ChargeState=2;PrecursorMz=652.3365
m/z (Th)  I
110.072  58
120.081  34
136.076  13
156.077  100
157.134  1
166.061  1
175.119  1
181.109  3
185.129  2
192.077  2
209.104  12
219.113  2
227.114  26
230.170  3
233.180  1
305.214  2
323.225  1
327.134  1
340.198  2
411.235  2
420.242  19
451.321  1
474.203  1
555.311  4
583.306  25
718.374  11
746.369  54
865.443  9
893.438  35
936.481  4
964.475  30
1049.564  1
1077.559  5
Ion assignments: 156.077 y1 +H; 227.114 y2 +A; 340.198 y3 +L; 411.235 y4 +A; 420.242 b1 +[+304.2071]-D; 583.306 b2 +Y; 746.369 b3 +Y; 893.438 b4 +F; 964.475 b5 +A; 1077.559 b6 +L; 209.104 y2-H2O; 555.311 a2; 718.374 a3; 865.443 a4; 936.481 a5; 1049.564 a6; 157.134 int AL-CO; 185.129 int AL; 219.113 int FA; 327.134 int YY; 474.203 int YYF; 110.072 immonium H; 120.081 immonium F; 136.076 immonium Y; 305.214 tag ion
Shortlist:
#1 [+304.2071]-DYYFALAH, very strong, 99%
Molecular formula: C57[13C]7H87N11[15N]2O16
Error: +1.2 ppm
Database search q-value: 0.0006
Residues whose order the peaks leave open: none

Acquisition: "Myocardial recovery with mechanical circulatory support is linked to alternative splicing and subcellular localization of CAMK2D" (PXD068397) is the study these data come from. The sample analysed here came from Homo sapiens. Digestion of the proteins employed trypsin. Mass spectrometer: Q Exactive HF-X. Fragments with a clear isotope pattern were recalculated as singly charged ions.